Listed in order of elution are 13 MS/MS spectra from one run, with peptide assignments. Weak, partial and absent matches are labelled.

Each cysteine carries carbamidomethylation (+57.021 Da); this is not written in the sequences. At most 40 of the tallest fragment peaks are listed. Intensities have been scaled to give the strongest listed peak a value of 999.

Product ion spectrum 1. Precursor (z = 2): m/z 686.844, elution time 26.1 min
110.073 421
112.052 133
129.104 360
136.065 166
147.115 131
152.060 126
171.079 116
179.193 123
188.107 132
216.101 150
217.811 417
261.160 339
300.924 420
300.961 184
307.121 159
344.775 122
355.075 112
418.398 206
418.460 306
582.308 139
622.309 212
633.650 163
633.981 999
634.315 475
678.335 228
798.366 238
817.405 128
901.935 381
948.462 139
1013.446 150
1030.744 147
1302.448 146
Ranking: unknown
Precursor neutral mass: 1371.673 Da

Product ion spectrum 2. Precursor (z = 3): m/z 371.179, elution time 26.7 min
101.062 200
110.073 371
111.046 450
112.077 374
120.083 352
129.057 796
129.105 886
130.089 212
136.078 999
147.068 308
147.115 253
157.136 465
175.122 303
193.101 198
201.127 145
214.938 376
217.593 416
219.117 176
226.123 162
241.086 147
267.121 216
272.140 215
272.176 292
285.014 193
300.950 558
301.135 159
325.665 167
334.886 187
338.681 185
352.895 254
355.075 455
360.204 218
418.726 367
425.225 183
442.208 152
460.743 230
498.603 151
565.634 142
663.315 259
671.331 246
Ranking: unknown
Precursor neutral mass: 1110.515 Da

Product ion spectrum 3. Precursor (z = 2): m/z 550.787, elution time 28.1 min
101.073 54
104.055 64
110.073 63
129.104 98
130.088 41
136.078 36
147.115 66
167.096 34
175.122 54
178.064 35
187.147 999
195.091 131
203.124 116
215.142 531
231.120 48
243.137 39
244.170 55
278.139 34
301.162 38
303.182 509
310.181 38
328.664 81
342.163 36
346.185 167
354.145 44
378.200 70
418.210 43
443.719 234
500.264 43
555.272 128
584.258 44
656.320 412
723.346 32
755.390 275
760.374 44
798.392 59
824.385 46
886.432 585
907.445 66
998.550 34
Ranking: no reliable match
Precursor neutral mass: 1099.559 Da

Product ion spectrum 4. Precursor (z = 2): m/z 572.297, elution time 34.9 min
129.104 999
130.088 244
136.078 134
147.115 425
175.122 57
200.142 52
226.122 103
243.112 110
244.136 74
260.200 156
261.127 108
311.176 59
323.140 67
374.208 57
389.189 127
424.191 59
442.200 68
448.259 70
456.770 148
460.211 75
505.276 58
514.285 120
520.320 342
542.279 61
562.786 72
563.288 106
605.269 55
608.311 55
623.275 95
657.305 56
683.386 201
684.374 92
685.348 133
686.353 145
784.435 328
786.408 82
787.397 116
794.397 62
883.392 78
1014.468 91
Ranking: unknown
Precursor neutral mass: 1142.579 Da

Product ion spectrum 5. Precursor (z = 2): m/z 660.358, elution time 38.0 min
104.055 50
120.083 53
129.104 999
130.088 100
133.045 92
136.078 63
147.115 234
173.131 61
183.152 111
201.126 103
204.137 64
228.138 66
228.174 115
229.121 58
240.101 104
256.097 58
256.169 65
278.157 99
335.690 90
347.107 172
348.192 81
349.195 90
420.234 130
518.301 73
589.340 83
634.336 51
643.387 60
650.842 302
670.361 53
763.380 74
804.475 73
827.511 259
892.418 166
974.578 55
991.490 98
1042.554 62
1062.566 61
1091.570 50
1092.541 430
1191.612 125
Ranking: no confident match
Precursor neutral mass: 1318.701 Da

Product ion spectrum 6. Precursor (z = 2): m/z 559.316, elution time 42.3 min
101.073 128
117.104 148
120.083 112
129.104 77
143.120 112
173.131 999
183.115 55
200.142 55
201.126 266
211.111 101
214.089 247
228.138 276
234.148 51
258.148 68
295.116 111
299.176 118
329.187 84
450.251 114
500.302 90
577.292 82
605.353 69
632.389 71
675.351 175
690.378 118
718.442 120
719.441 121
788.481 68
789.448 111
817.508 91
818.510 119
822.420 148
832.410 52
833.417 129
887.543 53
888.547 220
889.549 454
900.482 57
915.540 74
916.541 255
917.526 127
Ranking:
1) SIQVIDEVSK - 0.90
Modified residues: none | Precursor neutral mass: 1116.617 Da
Peak annotations: 234.148 is y2; 577.292 is y5; 690.378 is y6; 789.448 is y7; 201.126 is b2; 329.187 is b3; 129.104 is y1-H2O; 900.482 is y8-NH3; 450.251 is y8-H2O²⁺; 183.115 is b2-H2O; 173.131 is a2; 101.073 is imm Q

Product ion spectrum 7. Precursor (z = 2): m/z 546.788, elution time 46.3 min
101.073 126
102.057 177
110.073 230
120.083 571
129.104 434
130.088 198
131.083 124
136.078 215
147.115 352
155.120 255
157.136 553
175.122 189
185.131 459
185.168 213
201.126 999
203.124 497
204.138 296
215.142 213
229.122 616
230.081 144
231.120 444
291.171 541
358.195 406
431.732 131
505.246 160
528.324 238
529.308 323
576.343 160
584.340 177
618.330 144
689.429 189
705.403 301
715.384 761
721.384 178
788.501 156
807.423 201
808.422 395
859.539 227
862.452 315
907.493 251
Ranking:
1) VMFPITNDR - 0.90
Modified residues: none | Precursor neutral mass: 1091.561 Da
Peak annotations: 175.122 is y1; 505.246 is y4; 618.330 is y5; 715.384 is y6; 358.195 is y6²⁺; 862.452 is y7; 431.732 is y7²⁺; 231.120 is b2; 203.124 is a2; 120.083 is imm F
Likely also present: VELENGHAVLATISGK, charge 3, m/z 546.64; its peaks: 147.115 is y1; 204.138 is y2; 229.122 is b2; 291.171 is y3; 576.343 is y6; 689.429 is y7; 788.501 is y8; 859.539 is y9

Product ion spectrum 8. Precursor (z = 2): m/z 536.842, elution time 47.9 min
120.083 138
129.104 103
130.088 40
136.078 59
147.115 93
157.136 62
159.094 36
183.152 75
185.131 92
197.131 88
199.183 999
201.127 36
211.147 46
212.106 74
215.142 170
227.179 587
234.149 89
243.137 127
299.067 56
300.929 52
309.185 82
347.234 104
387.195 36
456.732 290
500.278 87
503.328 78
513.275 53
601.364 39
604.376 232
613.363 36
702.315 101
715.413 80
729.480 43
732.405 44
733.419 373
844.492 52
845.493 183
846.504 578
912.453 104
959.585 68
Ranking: no peptide assigned
Precursor neutral mass: 1071.669 Da

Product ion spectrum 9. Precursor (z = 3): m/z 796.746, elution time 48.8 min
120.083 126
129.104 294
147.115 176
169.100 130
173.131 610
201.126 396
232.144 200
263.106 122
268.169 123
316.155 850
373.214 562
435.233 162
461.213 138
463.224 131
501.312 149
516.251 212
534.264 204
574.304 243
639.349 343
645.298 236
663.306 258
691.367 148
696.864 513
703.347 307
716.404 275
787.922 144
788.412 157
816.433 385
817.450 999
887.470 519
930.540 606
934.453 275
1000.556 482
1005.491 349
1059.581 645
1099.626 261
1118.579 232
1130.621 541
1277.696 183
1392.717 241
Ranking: unknown
Precursor neutral mass: 2387.216 Da

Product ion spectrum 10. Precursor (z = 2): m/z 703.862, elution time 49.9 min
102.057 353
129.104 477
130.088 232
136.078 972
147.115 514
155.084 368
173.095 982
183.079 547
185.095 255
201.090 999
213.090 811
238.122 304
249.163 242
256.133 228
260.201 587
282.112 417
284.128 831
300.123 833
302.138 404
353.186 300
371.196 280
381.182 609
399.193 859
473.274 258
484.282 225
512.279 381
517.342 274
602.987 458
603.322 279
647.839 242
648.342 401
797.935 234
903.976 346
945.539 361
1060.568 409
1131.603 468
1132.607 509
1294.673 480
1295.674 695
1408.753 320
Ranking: unknown
Precursor neutral mass: 1405.709 Da

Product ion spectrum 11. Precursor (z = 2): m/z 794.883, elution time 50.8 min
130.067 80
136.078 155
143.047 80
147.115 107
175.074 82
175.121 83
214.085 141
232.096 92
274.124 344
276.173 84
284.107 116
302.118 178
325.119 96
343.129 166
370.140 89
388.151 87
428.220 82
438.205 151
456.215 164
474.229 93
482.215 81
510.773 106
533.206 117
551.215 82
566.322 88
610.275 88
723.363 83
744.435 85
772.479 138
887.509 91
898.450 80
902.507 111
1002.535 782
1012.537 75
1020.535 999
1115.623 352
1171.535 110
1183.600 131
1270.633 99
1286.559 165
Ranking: not identified
Precursor neutral mass: 1587.751 Da

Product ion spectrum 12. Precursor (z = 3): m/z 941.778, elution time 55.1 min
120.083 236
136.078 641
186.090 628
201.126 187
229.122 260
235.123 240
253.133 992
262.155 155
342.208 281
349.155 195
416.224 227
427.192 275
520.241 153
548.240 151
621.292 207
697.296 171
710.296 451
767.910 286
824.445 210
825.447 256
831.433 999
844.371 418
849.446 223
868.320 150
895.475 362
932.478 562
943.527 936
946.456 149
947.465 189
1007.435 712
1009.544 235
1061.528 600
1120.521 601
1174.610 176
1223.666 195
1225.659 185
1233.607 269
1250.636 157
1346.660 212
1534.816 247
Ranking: unknown
Precursor neutral mass: 2822.312 Da

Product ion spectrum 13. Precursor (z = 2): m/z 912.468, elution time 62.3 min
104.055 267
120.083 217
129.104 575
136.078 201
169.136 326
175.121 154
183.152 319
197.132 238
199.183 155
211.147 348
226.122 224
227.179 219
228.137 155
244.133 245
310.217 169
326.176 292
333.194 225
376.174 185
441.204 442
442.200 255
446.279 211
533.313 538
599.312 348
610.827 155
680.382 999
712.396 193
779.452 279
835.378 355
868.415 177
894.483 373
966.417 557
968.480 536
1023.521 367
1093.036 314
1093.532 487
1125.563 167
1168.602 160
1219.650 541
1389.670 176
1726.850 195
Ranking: no confident match
Precursor neutral mass: 1822.921 Da

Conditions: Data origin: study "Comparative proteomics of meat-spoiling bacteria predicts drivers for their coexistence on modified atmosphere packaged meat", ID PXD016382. Experimental condition: material: bacterial cells; medium: meat simulation medium; time: exponential growth phase. The protein sample was treated with trypsin for digestion. Fragmentation by HCD; spectra measured on Q Exactive HF-X.